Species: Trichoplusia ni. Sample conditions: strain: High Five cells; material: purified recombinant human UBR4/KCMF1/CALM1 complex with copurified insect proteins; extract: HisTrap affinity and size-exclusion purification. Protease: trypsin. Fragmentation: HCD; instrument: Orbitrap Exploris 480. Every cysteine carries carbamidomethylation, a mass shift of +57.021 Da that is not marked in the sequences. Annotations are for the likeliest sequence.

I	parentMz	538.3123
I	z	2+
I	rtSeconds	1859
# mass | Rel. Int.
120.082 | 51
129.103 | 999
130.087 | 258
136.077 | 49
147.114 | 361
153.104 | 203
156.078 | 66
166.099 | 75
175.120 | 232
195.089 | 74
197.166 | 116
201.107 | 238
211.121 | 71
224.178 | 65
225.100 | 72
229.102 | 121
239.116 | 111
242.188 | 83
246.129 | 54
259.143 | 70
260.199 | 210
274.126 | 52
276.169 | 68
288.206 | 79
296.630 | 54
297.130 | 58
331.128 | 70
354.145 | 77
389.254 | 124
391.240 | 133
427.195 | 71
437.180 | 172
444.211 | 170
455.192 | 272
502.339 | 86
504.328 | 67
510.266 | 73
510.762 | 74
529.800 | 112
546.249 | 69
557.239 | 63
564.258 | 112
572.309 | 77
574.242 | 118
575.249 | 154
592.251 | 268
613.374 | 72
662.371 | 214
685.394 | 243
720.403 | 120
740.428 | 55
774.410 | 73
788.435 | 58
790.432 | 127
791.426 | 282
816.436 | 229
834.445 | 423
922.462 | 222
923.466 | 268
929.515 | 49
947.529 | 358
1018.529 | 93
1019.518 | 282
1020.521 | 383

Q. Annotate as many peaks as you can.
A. 147.114 = y1 | 260.199 = y2 | 391.240 = y3 | 504.328 = y4 | 720.403 = y6 | 834.445 = y7 | 947.529 = y8 | 242.188 = b2 | 572.309 = b5 | 685.394 = b6 | 816.436 = b7 | 929.515 = b8 | 129.103 = y1-H2O | 130.087 = y1-NH3 | 224.178 = b2-H2O | 788.435 = a7 | 529.800 = parent-NH3++ | 331.128 = NSE internal | 444.211 = LNSE internal

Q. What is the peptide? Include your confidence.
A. KLNSEIMLK - 0.99

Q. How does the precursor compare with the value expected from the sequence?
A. The calculated m/z equals 538.3126; accordingly, the error equals -0.6 ppm.

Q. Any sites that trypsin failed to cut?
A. 1 in total, after K1.